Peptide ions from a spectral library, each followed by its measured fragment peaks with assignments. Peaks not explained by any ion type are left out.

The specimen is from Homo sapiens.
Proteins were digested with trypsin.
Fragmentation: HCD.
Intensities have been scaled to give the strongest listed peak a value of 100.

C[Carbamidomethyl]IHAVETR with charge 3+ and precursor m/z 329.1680
mz:110.0714, y:52, assignment:imm. H
mz:112.0870, y:5, assignment:imm. R-NH3
mz:133.0433, y:12, assignment:a1
mz:143.1183, y:16, assignment:internal AV-CO
mz:157.1088, y:5, assignment:y1-H2O
mz:158.0928, y:23, assignment:y1-NH3
mz:171.1133, y:5, assignment:internal AV
mz:175.1194, y:51, assignment:y1
mz:181.1090, y:9, assignment:internal HA-CO
mz:194.1034, y:5, assignment:y3-H2O++
mz:206.0945, y:5, assignment:b3++
mz:209.1039, y:26, assignment:internal HA
mz:246.1277, y:18, assignment:a2
mz:251.1508, y:17, assignment:internal IH
mz:259.1409, y:15, assignment:y2-NH3
mz:276.1673, y:100, assignment:y2
mz:322.1882, y:7, assignment:internal IHA
mz:347.6860, y:8, assignment:y6-H2O++
mz:356.6913, y:40, assignment:y6++
mz:387.1996, y:46, assignment:y3-H2O
mz:388.1831, y:5, assignment:y3-NH3
mz:393.1714, y:13, assignment:b3-H2O
mz:405.2101, y:72, assignment:y3
mz:411.1818, y:53, assignment:b3
mz:482.2188, y:14, assignment:b4
mz:504.2788, y:37, assignment:y4
mz:557.3057, y:8, assignment:y5-H2O
mz:575.3160, y:66, assignment:y5
mz:712.3745, y:5, assignment:y6
How sure: confident

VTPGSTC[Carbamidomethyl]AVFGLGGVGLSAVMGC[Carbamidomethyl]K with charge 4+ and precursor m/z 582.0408
mz:104.0535, y:5, assignment:imm. M
mz:120.0814, y:100, assignment:imm. F
mz:129.1028, y:36, assignment:y1-H2O
mz:130.0867, y:19, assignment:y1-NH3
mz:133.0433, y:10, assignment:imm. C(cam)
mz:143.1182, y:24, assignment:internal AV-CO
mz:147.1131, y:33, assignment:y1
mz:155.0819, y:4, assignment:internal PG
mz:159.0777, y:5, assignment:internal SA
mz:171.1130, y:17, assignment:internal AV
mz:173.1291, y:33, assignment:a2
mz:201.1243, y:33, assignment:b2
mz:205.0976, y:12, assignment:internal FG
mz:214.1194, y:5, assignment:internal GGV
mz:228.1343, y:5, assignment:internal GLG
mz:240.1341, y:6, assignment:internal GLS-H2O
mz:242.1133, y:9, assignment:internal PGS
mz:258.1447, y:6, assignment:internal GLS
mz:271.1412, y:10, assignment:internal GGVG
mz:307.1431, y:16, assignment:y2
mz:364.1642, y:38, assignment:y3
mz:495.2076, y:46, assignment:y4
mz:574.2288, y:17, assignment:internal PGSTC[Carbamidomethyl]A
mz:594.2788, y:25, assignment:y5
mz:665.3104, y:16, assignment:y6
mz:752.3457, y:39, assignment:y7
mz:774.3438, y:13, assignment:b8
mz:873.4085, y:5, assignment:b9
mz:922.4500, y:36, assignment:y9
mz:1104.5170, y:4, assignment:y23-H2O++
mz:1135.5520, y:11, assignment:y12
How sure: confident